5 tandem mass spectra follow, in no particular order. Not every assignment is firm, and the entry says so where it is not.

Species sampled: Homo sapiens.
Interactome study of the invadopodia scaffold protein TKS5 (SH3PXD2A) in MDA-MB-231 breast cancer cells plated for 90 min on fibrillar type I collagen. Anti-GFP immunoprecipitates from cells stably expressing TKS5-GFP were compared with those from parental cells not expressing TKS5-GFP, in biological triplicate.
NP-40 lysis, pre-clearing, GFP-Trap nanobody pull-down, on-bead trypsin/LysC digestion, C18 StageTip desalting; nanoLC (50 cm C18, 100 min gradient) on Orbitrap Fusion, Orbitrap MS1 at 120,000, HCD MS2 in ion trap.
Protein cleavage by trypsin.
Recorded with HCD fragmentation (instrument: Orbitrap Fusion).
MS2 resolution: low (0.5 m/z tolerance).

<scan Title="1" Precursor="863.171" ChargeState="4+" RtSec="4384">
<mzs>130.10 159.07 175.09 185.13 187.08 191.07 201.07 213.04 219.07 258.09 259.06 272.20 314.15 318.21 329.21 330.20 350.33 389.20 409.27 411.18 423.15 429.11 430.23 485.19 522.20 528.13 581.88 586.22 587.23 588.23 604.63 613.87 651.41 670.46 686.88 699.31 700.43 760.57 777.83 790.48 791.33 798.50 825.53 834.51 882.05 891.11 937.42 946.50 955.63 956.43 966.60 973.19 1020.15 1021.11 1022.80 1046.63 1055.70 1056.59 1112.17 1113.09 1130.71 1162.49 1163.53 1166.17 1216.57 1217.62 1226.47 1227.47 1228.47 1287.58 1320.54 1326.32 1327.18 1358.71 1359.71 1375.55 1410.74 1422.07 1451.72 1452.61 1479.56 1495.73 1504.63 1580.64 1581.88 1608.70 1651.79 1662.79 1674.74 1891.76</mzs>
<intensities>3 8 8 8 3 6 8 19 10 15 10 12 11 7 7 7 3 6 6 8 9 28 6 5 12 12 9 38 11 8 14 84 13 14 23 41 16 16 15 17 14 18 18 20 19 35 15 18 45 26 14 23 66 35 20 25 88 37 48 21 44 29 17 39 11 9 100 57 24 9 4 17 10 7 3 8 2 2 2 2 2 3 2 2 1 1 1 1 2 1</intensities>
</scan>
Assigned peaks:
175.09: y1
423.15: y3
586.22: y4
699.31: y5
350.33: y5²⁺
798.50: y6
1226.47: y10
613.87: y10²⁺
670.46: y11²⁺
1410.74: y12
219.07: b2
318.21: b3
389.20: b4
790.48: b8
1451.72: b13
1580.64: b14
834.51: b15²⁺
891.11: b16²⁺
955.63: b17²⁺
1020.15: b18²⁺
1055.70: b19²⁺
1112.17: b20²⁺
1326.32: b24²⁺
1375.55: b25²⁺
258.09: y2-H2O
201.07: b2-H2O
1287.58: b12-NH3
825.53: b15-H2O²⁺
882.05: b16-H2O²⁺
946.50: b17-H2O²⁺
191.07: a2
1046.63: b10 or b19-H2O²⁺
587.23: y4 M+1
700.43: y5 M+1
1227.47: y10 M+1
1452.61: b13 M+1
Assignment: AFVASRGTKQEEFESIEEALPDTDVLYM[+15.9949]TR at M+1, probability 99%
Chemical formula: C150H234N38O53S; Bond coverage: 17 of 29

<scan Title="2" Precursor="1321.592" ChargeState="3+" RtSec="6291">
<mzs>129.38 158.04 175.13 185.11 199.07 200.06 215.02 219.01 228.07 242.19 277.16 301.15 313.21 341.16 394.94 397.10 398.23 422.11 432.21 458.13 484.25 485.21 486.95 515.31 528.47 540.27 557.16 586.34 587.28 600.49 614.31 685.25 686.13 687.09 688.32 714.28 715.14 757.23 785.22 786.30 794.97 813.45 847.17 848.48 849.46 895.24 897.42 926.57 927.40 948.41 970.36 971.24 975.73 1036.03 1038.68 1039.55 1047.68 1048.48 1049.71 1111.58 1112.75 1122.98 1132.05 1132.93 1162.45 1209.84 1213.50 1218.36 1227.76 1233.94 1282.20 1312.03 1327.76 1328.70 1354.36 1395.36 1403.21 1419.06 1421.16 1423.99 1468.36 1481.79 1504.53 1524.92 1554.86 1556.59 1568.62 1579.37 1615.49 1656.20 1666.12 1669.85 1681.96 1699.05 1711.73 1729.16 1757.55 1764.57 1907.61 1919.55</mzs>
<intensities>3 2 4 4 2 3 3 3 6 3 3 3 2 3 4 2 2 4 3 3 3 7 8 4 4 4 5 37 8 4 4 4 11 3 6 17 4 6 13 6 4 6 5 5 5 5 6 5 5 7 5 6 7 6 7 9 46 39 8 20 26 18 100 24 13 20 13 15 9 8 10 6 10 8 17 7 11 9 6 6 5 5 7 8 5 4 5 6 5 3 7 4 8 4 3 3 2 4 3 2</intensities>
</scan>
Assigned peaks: no assignments
Assignment: no reliable match

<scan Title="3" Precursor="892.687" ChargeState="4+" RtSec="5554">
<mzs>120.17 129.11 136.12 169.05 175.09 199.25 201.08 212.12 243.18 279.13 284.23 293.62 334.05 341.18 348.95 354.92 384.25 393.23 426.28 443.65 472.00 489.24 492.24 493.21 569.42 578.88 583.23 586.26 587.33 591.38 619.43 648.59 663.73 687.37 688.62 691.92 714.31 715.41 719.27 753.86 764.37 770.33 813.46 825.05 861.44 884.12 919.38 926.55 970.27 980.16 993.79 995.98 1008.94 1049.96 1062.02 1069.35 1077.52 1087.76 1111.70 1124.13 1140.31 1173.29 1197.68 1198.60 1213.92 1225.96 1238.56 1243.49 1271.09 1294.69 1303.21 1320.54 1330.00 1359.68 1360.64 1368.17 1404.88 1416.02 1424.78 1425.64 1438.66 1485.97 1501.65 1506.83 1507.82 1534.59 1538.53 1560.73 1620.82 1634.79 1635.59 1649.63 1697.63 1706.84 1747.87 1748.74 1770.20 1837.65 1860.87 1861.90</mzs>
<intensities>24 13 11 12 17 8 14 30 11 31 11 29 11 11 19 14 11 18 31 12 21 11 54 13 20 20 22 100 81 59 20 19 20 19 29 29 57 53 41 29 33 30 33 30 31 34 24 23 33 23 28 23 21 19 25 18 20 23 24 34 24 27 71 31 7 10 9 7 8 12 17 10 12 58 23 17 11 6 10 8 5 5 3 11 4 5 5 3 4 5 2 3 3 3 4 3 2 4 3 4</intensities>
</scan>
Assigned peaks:
175.09: y1
393.23: y3
492.24: y4
591.38: y5
719.27: y6
1173.29: y10
1320.54: y11
1706.84: y14
1225.96: y21²⁺
1111.70: y28³⁺
970.27: b8
688.62: b11²⁺
825.05: b14²⁺
1747.87: b15
1860.87: b16
663.73: b17³⁺
1124.13: b19²⁺
1197.68: b20²⁺
1303.21: b22²⁺
1424.78: b24²⁺
1538.53: b26²⁺
1560.73: y13-H2O
493.21: y4 M+1
1748.74: b15 M+1
1861.90: b16 M+1
Assignment: FSQM[+15.9949]LHPIFEEASDVIKEEFPNENQVVFAR at M+1, probability 90%
Chemical formula: C161H240N40O50S; Bond coverage: 16 of 29

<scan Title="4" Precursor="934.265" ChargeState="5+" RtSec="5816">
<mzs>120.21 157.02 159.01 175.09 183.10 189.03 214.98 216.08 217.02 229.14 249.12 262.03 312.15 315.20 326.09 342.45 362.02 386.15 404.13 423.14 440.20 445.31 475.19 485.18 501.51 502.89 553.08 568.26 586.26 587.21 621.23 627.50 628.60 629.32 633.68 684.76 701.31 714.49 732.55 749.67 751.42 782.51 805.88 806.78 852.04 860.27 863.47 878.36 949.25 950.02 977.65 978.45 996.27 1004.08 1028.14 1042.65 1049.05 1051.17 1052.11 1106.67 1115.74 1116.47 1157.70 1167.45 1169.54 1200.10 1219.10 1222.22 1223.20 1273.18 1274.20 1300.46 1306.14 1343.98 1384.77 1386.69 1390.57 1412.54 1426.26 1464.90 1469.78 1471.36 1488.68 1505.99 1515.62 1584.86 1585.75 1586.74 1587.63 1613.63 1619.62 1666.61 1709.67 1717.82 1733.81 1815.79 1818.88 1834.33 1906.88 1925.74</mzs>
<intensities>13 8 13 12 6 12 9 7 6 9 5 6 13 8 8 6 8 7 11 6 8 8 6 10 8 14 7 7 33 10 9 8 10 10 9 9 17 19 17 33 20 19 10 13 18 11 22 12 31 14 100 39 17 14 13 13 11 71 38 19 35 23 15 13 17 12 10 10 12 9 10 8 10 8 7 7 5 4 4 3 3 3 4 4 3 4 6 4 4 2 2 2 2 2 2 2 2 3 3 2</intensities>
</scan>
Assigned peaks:
175.09: y1
312.15: y2
440.20: y3
1157.70: y9
749.67: y12²⁺
805.88: y13²⁺
949.25: y16²⁺
977.65: y17²⁺
1051.17: y18²⁺
1115.74: y19²⁺
189.03: b2
404.13: b4
751.42: b7
1004.08: b17²⁺
423.14: y3-NH3
1505.99: y26-H2O²⁺
386.15: b4-H2O
485.18: b5-H2O
586.26: b6-H2O
475.19: a5
863.47: y7-NH3 or y14²⁺
1273.18: y22²⁺ or y32³⁺
120.21: imm(F)
587.21: b6-H2O M+1
Assignment: TSSQVTFPIDFFEHNQQLTDVEFGGNDLLQVYNAQQIKHR at M+3, probability 98%
Chemical formula: C208H311N57O66; Bond coverage: 14 of 39

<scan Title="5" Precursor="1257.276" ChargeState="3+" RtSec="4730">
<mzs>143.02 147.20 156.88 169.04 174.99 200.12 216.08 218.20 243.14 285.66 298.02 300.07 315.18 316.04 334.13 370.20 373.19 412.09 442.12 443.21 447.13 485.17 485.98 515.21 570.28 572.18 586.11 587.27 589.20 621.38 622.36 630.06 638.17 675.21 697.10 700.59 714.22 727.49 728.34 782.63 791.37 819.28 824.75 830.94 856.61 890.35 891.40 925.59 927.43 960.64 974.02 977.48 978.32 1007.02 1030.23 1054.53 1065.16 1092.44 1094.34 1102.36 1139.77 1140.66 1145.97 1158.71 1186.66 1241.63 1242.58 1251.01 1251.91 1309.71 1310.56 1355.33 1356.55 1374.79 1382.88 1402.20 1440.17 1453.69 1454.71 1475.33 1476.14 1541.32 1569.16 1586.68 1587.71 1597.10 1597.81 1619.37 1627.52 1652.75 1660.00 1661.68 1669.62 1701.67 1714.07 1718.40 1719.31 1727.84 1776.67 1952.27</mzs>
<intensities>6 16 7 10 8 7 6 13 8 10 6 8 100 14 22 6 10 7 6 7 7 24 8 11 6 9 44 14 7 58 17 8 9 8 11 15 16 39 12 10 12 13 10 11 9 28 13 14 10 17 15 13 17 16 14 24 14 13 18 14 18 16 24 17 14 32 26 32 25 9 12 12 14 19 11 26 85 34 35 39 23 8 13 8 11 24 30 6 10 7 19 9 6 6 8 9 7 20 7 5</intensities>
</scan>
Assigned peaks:
147.20: y1
218.20: y2
315.18: y3
515.21: y5
1241.63: y12
621.38: y12²⁺
1453.69: y14
727.49: y14²⁺
977.48: y18²⁺
1440.17: y26²⁺
1475.33: y27²⁺
1597.10: y29²⁺
1065.16: y29³⁺
1661.68: y30²⁺
334.13: b3
447.13: b4
819.28: b7
890.35: b8
1586.68: b14
1094.34: b19²⁺
1627.52: b29²⁺
200.12: y2-H2O
1587.71: y29-H2O²⁺
791.37: a7 or y15²⁺
891.40: b8 M+1
1242.58: y12 M+1
1454.71: y14 M+1
Assignment: FGELEGWAPSHYLVLDENEQPDPSGKELDTVPAK at M+2, probability 60%; alternatively FGELEGWAPSHYLVLDEN[+0.9840]EQPDPSGKELDTVPAK at M+1, probability 35%